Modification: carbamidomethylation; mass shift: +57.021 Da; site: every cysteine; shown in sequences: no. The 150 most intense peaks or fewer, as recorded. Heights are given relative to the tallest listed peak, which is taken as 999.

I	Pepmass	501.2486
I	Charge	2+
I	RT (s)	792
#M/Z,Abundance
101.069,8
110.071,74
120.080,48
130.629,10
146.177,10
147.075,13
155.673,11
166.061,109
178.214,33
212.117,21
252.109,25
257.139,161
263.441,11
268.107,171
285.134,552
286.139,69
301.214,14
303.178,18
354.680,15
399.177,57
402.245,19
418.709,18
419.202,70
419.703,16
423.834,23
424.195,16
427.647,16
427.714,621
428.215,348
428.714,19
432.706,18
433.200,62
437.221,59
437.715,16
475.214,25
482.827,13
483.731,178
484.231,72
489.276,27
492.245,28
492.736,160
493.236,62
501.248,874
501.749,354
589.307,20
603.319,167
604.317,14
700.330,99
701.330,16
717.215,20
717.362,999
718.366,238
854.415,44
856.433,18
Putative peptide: FHNNSVRQ (99%)
Chemical formula: C42H64N16O13
Theoretical neutral mass: 1000.4839 Da
Backbone bonds with an ion: 7 of 7
Precursor neutral mass: 1000.483 Da
Specificity: one end was not made by the enzyme
Annotation:
101.069 → Imm-Q
110.071 → Imm-H
120.080 → Imm-F
147.075 → y1
252.109 → internal HN
257.139 → a2
285.134 → b2
286.139 → b2 isotope
303.178 → y2
399.177 → b3
402.245 → y3
418.709 → y7-H2O++
427.714 → y7++
428.215 → y7++ isotope
428.714 → y7++ 2nd isotope
489.276 → y4
492.245 → precursor-H2O++
492.736 → precursor-NH3++
493.236 → precursor-NH3++ isotope
501.248 → precursor++
501.749 → precursor++ isotope
603.319 → y5
604.317 → y5 isotope
700.330 → y6-NH3
701.330 → y6-NH3 isotope
717.362 → y6
718.366 → y6 isotope
854.415 → y7

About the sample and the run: The sample: run type: standard; material: synthetic tryptic peptide pool. Spectra were acquired by HCD fragmentation; the instrument was Orbitrap Fusion ETD. The peptides are synthetic standards.